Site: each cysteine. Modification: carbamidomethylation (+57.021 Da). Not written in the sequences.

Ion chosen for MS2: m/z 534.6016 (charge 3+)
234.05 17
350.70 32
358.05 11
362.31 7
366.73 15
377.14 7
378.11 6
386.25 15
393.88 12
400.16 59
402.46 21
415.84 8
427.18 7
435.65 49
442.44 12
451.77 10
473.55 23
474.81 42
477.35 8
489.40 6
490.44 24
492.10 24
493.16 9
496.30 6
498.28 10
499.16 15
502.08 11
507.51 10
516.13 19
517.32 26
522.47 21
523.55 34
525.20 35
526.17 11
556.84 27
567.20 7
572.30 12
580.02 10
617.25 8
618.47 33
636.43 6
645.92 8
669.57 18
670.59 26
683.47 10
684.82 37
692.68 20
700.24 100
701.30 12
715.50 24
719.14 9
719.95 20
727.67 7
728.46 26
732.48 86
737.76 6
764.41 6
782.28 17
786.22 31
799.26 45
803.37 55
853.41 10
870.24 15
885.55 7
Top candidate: LSNEQQVANQQQSK - 99%
Elemental formula: C64H108N22O26; Mass error: +1.5 ppm; Intensity explained: 50%; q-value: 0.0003; Protein match: ADP-ribosylglycohydrolase family protein (FXB42_14840, A0A5D0WI63); Taxon: Acetobacterium wieringae; Observed mass: 1600.783 Da; Order taken from the database: L1-E4
Assignments: y2 234.05; y3 362.31; y6^2 366.73; b7^2 400.16; y7^2 402.46; b8^2 435.65; y8^2 451.77; y4 490.44; y9^2 516.13; b10^2 556.84; b5 572.30; y10^2 580.02; y5 618.47; b12^2 684.82; b6 700.24; b13^2 728.46; y6 732.48; b7 799.26; y7 803.37; y8-NH3 885.55

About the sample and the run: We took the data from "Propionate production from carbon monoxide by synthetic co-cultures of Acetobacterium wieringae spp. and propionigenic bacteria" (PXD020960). The study's record names Acetobacterium wieringae and Anaerotignum neopropionicum DSM 3847. The sample: strain: Acetobacterium wieringae strain JM + Anaerotignum neopropionicum DSM 3847; material: cell pellet; treatment: carbon monoxide with 20 mM acetate; medium: basal medium with 1 mM formate, 0.1 g/L yeast extract, 20 mM acetate, CO/N2/CO2 (50:30:20) headspace; time: day 4; extract: SDS lysate, in-gel trypsin digest; fraction: gel slice 1. Digestion was done with trypsin. Spectra were acquired by CID fragmentation; the instrument was LTQ Orbitrap. Expect fragment mass errors of up to 0.5 m/z.